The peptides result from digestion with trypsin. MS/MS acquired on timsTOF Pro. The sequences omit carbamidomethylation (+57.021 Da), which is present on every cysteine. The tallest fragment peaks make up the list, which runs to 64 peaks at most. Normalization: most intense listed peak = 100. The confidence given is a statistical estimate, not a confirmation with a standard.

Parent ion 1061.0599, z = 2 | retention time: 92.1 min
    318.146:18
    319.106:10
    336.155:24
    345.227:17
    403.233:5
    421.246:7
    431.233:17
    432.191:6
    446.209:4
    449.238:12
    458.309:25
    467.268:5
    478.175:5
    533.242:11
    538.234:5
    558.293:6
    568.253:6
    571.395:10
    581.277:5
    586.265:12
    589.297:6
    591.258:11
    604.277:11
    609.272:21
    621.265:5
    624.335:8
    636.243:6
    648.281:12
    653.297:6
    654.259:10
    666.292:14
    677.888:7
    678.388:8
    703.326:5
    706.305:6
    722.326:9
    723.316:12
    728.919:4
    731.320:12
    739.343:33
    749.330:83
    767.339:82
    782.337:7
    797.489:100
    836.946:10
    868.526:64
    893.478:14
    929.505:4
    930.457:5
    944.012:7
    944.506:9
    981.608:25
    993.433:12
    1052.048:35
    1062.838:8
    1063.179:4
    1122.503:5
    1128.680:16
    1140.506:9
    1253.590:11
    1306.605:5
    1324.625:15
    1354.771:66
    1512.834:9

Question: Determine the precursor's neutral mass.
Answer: Evaluating 2 × (m/z − 1.00728) gives 2120.105 Da.

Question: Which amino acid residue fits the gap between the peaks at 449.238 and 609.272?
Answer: The gap comes to 160.034. The residue that fits is cysteine (C) with carbamidomethylation, residue mass 160.031.

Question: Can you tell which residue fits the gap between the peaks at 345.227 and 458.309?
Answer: The step is 113.082; leucine or isoleucine (L/I) has residue mass 113.084 and matches it.

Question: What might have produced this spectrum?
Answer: AYTLCGTPEFLAPEIILGR [99%]

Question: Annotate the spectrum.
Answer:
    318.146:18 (b3-H2O)
    319.106:10 (internal-CGT)
    336.155:24 (b3)
    345.227:17 (y3)
    403.233:5 (n/a)
    421.246:7 (a4)
    431.233:17 (b4-H2O)
    432.191:6 (internal-TLCG)
    446.209:4 (n/a)
    449.238:12 (b4)
    458.309:25 (y4)
    467.268:5 (n/a)
    478.175:5 (n/a)
    533.242:11 (n/a)
    538.234:5 (internal-YTLC)
    558.293:6 (internal-PEFLA)
    568.253:6 (n/a)
    571.395:10 (y5)
    581.277:5 (a5)
    586.265:12 (n/a)
    589.297:6 (n/a)
    591.258:11 (b5-H2O)
    604.277:11 (n/a)
    609.272:21 (b5)
    621.265:5 (n/a)
    624.335:8 (n/a)
    636.243:6 (n/a)
    648.281:12 (b6-H2O)
    653.297:6 (n/a)
    654.259:10 (n/a)
    666.292:14 (b6)
    677.888:7 (y12^2)
    678.388:8 (y12^2 isotope)
    703.326:5 (n/a)
    706.305:6 (n/a)
    722.326:9 (n/a)
    723.316:12 (n/a)
    728.919:4 (n/a)
    731.320:12 (n/a)
    739.343:33 (a7)
    749.330:83 (b7-H2O)
    767.339:82 (b7)
    782.337:7 (n/a)
    797.489:100 (y7)
    836.946:10 (y15^2)
    868.526:64 (y8)
    893.478:14 (y16^2)
    929.505:4 (n/a)
    930.457:5 (n/a)
    944.012:7 (y17^2)
    944.506:9 (y17^2 isotope)
    981.608:25 (y9)
    993.433:12 (b9)
    1052.048:35 (parent-H2O^2)
    1062.838:8 (n/a)
    1063.179:4 (n/a)
    1122.503:5 (b10-H2O)
    1128.680:16 (y10)
    1140.506:9 (b10)
    1253.590:11 (b11)
    1306.605:5 (b12-H2O)
    1324.625:15 (b12)
    1354.771:66 (y12)
    1512.834:9 (y14)

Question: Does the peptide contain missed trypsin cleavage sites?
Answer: No.

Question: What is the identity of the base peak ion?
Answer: m/z 797.489 represents y7, namely the last 7 residues (PEIILGR), charge 1+.

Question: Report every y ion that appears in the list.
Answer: y3, y4, y5, y7, y8, y9, y10, y12, y14, y15, y16 and y17.

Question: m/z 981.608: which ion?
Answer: Peak m/z 981.608 -> y9: the last 9 residues (LAPEIILGR), charge 1+.